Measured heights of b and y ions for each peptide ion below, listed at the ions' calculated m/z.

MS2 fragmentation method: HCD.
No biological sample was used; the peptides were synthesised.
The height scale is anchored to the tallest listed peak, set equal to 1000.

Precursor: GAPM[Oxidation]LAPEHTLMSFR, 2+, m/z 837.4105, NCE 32
* 226.119 / 75 [b3]
* 486.238 / 65 [b5]
* 557.275 / 77 [b6]
* 559.277 / 92 [y9^2]
* 754.392 / 84 [y6]
* 773.381 / 399 [y13^2]
* 891.451 / 106 [y7]
* 1117.546 / 1000 [y9]
* 1188.583 / 351 [y10]
* 1301.667 / 184 [y11]

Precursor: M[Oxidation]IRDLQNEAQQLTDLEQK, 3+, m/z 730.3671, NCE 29
* 147.113 / 579 [y1]
* 261.127 / 119 [b2]
* 275.171 / 312 [y2]
* 387.202 / 253 [b6^2]
* 404.214 / 300 [y3]
* 444.224 / 320 [b7^2]
* 508.745 / 578 [b8^2]
* 517.298 / 452 [y4]
* 544.264 / 174 [b9^2]
* 632.325 / 390 [y5]
* 645.339 / 355 [b5]
* 672.322 / 213 [b11^2]
* 708.852 / 120 [y12^2]
* 733.373 / 933 [y6]
* 773.397 / 1000 [b6]
* 779.388 / 154 [b13^2]
* 829.423 / 83 [y14^2]
* 846.457 / 717 [y7]
* 887.440 / 301 [b7]
* 964.987 / 66 [y16^2]
* 974.515 / 468 [y8]
* 1016.483 / 342 [b8]
* 1087.520 / 522 [b9]
* 1102.574 / 230 [y9]
* 1173.611 / 141 [y10]

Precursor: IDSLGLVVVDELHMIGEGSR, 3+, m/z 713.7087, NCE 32
* 229.118 / 899 [b2]
* 316.150 / 781 [b3]
* 319.172 / 212 [y3]
* 443.714 / 177 [y8^2]
* 486.256 / 197 [b5]
* 505.237 / 531 [y5]
* 564.777 / 188 [y10^2]
* 618.321 / 414 [y6]
* 622.290 / 125 [y11^2]
* 671.825 / 502 [y12^2]
* 721.359 / 715 [y13^2]
* 749.361 / 594 [y7]
* 770.893 / 856 [y14^2]
* 827.435 / 232 [y15^2]
* 855.946 / 1000 [y16^2]
* 886.420 / 876 [y8]
* 912.488 / 131 [y17^2]
* 956.004 / 219 [y18^2]
* 999.504 / 315 [y9]
* 1013.517 / 129 [y19^2]
* 1128.547 / 268 [y10]
* 1243.574 / 573 [y11]
* 1342.642 / 466 [y12]
* 1441.710 / 375 [y13]

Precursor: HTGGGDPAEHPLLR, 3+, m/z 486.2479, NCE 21
* 175.119 / 20 [y1]
* 239.114 / 109 [b2]
* 311.633 / 21 [b7^2]
* 318.203 / 84 [y5^2]
* 466.769 / 1000 [y8^2]
* 498.340 / 180 [y4]
* 525.205 / 428 [b6]
* 609.815 / 214 [y12^2]
* 635.399 / 48 [y5]
* 641.812 / 19 [b13^2]
* 660.339 / 169 [y13^2]
* 693.295 / 33 [b8]
* 764.441 / 24 [y6]
* 822.338 / 51 [b9]
* 932.531 / 18 [y8]

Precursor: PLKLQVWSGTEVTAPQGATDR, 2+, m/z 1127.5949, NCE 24
* 175.119 / 210 [y1]
* 580.382 / 185 [b5]
* 679.450 / 720 [b6]
* 744.363 / 1000 [y7]
* 815.401 / 344 [y8]
* 865.529 / 379 [b7]
* 916.448 / 229 [y9]
* 1015.517 / 174 [y10]
* 1022.527 / 186 [y19^2]
* 1079.069 / 248 [y20^2]
* 1239.673 / 179 [b11]
* 1245.607 / 263 [y12]
* 1302.628 / 256 [y13]
* 1338.742 / 247 [b12]
* 1389.661 / 258 [y14]
* 1510.826 / 588 [b14]
* 1575.740 / 655 [y15]
* 1674.808 / 329 [y16]
* 1915.951 / 253 [y18]

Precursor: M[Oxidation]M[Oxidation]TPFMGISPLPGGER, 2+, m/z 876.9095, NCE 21
* 175.119 / 42 [y1]
* 295.078 / 280 [b2]
* 396.126 / 330 [b3]
* 515.257 / 1000 [y5]
* 725.394 / 757 [y7]
* 771.287 / 76 [b6]
* 812.426 / 395 [y8]
* 941.393 / 160 [b8]
* 982.532 / 286 [y10]
* 1028.425 / 342 [b9]
* 1113.572 / 102 [y11]
* 1238.562 / 346 [b11]
* 1357.693 / 477 [y13]
* 1458.741 / 96 [y14]

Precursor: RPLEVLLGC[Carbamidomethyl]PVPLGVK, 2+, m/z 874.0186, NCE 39
* 147.113 / 939 [y1]
* 246.181 / 213 [y2]
* 303.203 / 765 [y3]
* 416.287 / 292 [y4]
* 496.288 / 188 [b4]
* 513.340 / 1000 [y5]
* 595.356 / 179 [b5]
* 708.440 / 630 [b6]
* 821.524 / 275 [b7]
* 878.546 / 566 [b8]
* 926.513 / 126 [y9]
* 1038.576 / 830 [b9]
* 1039.597 / 575 [y10]
* 1135.629 / 172 [b10]
* 1234.698 / 475 [b11]
* 1501.856 / 123 [b14]